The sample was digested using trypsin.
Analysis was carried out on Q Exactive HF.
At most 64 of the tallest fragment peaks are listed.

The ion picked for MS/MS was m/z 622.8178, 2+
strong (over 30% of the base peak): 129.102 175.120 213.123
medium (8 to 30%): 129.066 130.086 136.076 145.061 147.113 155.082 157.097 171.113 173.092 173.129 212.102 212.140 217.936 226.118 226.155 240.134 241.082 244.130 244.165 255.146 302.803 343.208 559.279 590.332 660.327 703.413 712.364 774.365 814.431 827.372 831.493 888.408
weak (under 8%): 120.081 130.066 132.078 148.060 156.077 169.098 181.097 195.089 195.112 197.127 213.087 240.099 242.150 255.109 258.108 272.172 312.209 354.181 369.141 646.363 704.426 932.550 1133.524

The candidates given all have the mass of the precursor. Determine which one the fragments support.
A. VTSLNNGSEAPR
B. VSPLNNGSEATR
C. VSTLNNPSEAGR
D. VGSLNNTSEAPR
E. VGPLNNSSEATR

Answer: D
Compare the matched b and y ions: 4 for A, 1 for B, 1 for C, 9 for D and 2 for E.

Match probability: 0.99
Annotation:
129.10 a2
175.12 y1
157.10 b2
559.28 y5
244.13 b3
888.41 y8
660.33 y6
255.15 y2-NH3
226.12 b3-H2O
343.21 y3
774.37 y7
272.17 y2